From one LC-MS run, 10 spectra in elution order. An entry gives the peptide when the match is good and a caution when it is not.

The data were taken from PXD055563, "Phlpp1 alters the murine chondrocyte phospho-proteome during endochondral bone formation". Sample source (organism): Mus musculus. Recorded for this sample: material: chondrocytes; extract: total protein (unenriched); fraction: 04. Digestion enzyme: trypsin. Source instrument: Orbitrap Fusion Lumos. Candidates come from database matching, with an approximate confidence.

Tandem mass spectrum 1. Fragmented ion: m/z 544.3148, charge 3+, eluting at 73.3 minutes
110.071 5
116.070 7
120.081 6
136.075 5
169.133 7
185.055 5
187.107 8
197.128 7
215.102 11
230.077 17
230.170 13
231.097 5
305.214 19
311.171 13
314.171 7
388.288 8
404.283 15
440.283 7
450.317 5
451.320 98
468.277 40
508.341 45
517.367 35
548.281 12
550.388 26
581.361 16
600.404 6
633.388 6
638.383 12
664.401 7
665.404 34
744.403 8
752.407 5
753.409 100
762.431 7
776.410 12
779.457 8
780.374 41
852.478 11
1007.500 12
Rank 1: [TMTpro]-YLGDVNN[Deamidated]VK[TMTpro]
Reliability: high
Next best: [TMTpro]-YLGDVN[Deamidated]NVK[TMTpro] [very low]
Positional isomers that this scan does not fully resolve.
Order not shown by the fragments: N6-N7
Fragment ions under the best match:
136.075  Y immonium
187.107  internal DV-28
215.102  internal DV
230.077  internal NN[Deamidated]
305.214  cleaved tag
440.283  a1
451.320  y1
468.277  b1
550.388  y2
581.361  b2
638.383  b3
753.409  b4
762.431  y4-17
779.457  y4
852.478  b5

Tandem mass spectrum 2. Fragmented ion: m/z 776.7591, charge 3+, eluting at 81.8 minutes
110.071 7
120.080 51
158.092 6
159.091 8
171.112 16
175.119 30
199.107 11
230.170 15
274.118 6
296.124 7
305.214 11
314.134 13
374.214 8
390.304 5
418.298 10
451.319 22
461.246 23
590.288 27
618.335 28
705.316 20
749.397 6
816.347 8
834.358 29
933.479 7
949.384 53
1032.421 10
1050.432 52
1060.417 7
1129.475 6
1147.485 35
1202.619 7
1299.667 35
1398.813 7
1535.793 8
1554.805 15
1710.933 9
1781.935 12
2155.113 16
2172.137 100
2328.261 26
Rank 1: [TMTpro]-LETGAPRPPATVTN[Deamidated]AVSWR
Reliability: high
Order not shown by the fragments: T3-R7, P9-T11, V12-N14, A15-W18
Fragment ions:
158.092  y1-17
159.091  W immonium
175.119  y1
305.214  cleaved tag
390.304  a1
418.298  b1
618.335  y5
933.479  y8
1202.619  y11
1299.667  y12
1535.793  y14-17
1710.933  b14
1781.935  y17
2328.261  precursor

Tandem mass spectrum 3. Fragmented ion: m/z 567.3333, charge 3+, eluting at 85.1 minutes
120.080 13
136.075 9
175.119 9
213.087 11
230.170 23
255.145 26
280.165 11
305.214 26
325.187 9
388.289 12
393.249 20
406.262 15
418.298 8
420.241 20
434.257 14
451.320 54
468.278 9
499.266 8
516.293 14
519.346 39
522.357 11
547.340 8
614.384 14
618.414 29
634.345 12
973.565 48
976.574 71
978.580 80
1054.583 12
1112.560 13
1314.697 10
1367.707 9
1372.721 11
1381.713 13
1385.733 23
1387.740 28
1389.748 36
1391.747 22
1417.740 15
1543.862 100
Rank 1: unknown

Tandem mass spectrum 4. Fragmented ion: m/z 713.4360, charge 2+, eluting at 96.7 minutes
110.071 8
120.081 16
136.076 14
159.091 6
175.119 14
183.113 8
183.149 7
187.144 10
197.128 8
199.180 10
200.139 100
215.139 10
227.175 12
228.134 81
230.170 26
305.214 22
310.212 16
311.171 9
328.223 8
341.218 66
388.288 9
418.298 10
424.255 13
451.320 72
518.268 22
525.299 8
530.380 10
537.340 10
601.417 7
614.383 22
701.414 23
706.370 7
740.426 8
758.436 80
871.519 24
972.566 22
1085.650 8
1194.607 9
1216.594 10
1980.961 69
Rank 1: NILLTIGSYK[TMTpro]
Reliability: very high
Order not shown by the fragments: N1-I2
Fragment ions:
136.076  Y immonium
187.144  internal LT-28
197.128  internal LT-18
199.180  internal IL-28
200.139  a2
215.139  internal LT
227.175  internal IL
228.134  b2
305.214  cleaved tag
310.212  internal LLT-18
328.223  internal LLT
341.218  b3
451.320  y1
537.340  b5-18
614.383  y2
701.414  y3
740.426  y4-18
758.436  y4
871.519  y5
972.566  y6
1085.650  y7

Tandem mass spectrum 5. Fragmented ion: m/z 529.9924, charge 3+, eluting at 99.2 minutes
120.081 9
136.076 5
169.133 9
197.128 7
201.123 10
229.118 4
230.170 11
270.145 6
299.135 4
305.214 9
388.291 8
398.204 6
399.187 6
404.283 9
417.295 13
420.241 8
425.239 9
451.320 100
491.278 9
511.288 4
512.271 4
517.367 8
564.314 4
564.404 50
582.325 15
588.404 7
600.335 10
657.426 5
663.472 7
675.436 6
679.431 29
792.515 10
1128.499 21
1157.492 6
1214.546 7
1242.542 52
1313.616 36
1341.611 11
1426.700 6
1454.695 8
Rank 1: QSTVLAPVIDLK[TMTpro]
Reliability: high
Order not shown by the fragments: Q1-A6, P7-V8
Fragment ions:
169.133  internal PV-28
197.128  internal PV
201.123  internal TV
229.118  internal ID
299.135  b3-18
305.214  cleaved tag
398.204  b4-18
399.187  b4-17
425.239  internal PVID
451.320  y1
511.288  b5-18
512.271  b5-17
564.404  y2
582.325  b6-18
600.335  b6
679.431  y3
792.515  y4

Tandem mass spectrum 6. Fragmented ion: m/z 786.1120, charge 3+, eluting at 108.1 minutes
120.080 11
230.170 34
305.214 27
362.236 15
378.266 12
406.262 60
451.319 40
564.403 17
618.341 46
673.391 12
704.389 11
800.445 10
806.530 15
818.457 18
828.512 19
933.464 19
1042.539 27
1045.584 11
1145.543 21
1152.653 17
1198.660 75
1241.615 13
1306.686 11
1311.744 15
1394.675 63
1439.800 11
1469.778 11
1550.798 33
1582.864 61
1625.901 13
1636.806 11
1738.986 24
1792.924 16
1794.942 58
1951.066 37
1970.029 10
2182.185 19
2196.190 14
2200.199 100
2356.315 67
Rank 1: [TMTpro]-TPDLSVQLPSADLELK[TMTpro] with a sodium ion in place of a proton (+21.982 Da); the site is not settled
Reliability: high
Fragment ions:
305.214  cleaved tag
378.266  a1
406.262  b1
451.319  y1
564.403  y2
618.341  b3
800.445  b5-18
806.530  y4
818.457  b5
1045.584  b7
1198.660  y8
1311.744  y9
1439.800  y10
1550.798  b12
1625.901  y12
1738.986  y13
1792.924  b14
1951.066  y15
2356.315  precursor

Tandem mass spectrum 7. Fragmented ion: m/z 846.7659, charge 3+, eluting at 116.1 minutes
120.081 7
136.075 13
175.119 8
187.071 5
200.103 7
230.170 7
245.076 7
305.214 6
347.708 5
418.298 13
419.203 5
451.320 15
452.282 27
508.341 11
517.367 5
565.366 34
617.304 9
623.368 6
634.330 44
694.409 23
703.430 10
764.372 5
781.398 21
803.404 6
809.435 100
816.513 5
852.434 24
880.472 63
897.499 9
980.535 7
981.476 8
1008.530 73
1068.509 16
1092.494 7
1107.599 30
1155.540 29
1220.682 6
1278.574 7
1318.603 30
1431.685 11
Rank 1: [TMTpro]-LVEGLQGQMWSSDWAEELR
Reliability: high
Order not shown by the fragments: E3-G4, Q6-M9, S11-D13, W14-L18
Fragment ions:
175.119  y1
305.214  cleaved tag
418.298  b1
517.367  b2
703.430  b4
803.404  y6
816.513  b5
1092.494  y9
1278.574  y10

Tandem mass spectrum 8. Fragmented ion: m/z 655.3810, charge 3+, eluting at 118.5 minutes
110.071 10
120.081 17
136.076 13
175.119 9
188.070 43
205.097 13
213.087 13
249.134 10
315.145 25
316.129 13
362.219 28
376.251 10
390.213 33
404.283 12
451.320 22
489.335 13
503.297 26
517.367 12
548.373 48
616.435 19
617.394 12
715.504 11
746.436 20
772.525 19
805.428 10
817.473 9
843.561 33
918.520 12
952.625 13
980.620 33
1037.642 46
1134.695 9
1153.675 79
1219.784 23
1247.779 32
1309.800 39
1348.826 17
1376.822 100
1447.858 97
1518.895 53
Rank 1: [TMTpro]-VLVVGAHGPLEAALQW
Reliability: very high
Order not shown by the fragments: L14-Q15
Fragment ions:
110.071  H immonium
205.097  y1
315.145  y2-18
316.129  y2-17
404.283  b1
517.367  b2
616.435  b3
715.504  b4
772.525  b5
843.561  b6
952.625  a7
980.620  b7
1037.642  b8
1134.695  b9
1219.784  a10
1247.779  b10
1348.826  a11
1376.822  b11
1447.858  b12
1518.895  b13

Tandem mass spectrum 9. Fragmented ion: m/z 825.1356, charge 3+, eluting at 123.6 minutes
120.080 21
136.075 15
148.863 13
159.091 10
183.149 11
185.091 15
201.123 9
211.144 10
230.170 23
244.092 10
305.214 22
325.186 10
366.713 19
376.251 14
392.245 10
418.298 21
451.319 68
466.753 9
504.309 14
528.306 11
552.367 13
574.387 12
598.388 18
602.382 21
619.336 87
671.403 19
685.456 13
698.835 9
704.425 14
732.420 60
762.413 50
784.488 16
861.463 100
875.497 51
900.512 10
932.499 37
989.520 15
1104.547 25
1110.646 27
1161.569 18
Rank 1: [TMTpro]-SPLC[Carbamidomethyl]LLSSSLPLSSQFK[TMTpro] picked at isotope +1
Reliability: high
Order not shown by the fragments: P2-L3, L6-L10, P11-L12, S13-Q15
Fragment ions:
120.080  F immonium
305.214  cleaved tag
392.245  b1
451.319  y1
574.387  a3
598.388  y2
602.382  b3
762.413  b4
875.497  b5
900.512  y5
1110.646  y7

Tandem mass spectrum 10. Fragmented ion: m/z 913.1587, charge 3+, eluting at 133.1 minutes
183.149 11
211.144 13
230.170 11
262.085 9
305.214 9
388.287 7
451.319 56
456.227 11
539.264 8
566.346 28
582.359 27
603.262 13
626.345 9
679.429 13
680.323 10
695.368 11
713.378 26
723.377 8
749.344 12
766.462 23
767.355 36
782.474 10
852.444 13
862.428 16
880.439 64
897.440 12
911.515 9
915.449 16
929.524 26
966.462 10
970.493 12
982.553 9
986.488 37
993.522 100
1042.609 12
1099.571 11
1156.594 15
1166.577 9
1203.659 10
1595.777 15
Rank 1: [TMTpro]-DMESLLPLM[Oxidation]NMVIYSIDK[TMTpro] picked at isotope +1
Reliability: low
Next best: [TMTpro]-DMESLLPLMNM[Oxidation]VIYSIDK[TMTpro] picked at isotope +1 [low]
Positional isomers that this scan does not fully resolve.
Fragment ions under the best match:
183.149  internal LP-28
211.144  internal LP
262.085  internal M[Oxidation]N
305.214  cleaved tag
451.319  y1
566.346  y2
603.262  internal PLM[Oxidation]NM
679.429  y3
680.323  b3
749.344  b4-18
766.462  y4
767.355  b4
852.444  a5
862.428  b5-18
880.439  b5
911.515  y5-18
929.524  y5
993.522  b6
1042.609  y6
1203.659  b8
1595.777  b11